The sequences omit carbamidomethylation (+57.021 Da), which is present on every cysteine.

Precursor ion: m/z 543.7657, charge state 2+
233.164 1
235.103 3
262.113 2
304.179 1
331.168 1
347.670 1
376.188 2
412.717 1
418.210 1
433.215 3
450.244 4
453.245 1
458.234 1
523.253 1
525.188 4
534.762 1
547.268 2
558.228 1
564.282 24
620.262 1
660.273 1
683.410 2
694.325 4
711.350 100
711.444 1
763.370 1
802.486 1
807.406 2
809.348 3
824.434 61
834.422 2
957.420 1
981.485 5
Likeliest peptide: DFLFNFQR
Est. probability: 0.99
PTMs: none; Theoretical neutral mass: 1085.5294 Da; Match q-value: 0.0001; Protein: DNA helicase (PDIGIT_LOCUS8441, A0A9W4XRY6); Residues: 222-229; Order not shown by the fragments: D1-F2, F6-R8
Fragment assignments:
235.103: a2
347.670: y5-17^2
376.188: b3
412.717: y6^2
433.215: y3-17
450.244: y3
523.253: b4
534.762: precursor-18^2
547.268: y4-17
564.282: y4
620.262: b5-17
694.325: y5-17
711.350: y5
807.406: y6-17
824.434: y6

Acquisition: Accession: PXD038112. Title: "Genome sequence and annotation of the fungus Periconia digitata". The sample material stems from Periconia digitata. Recorded for this sample: strain: Y3 (CNCM I-4278); material: mycelium. Peptides were generated by digestion with trypsin. The data come from timsTOF Pro.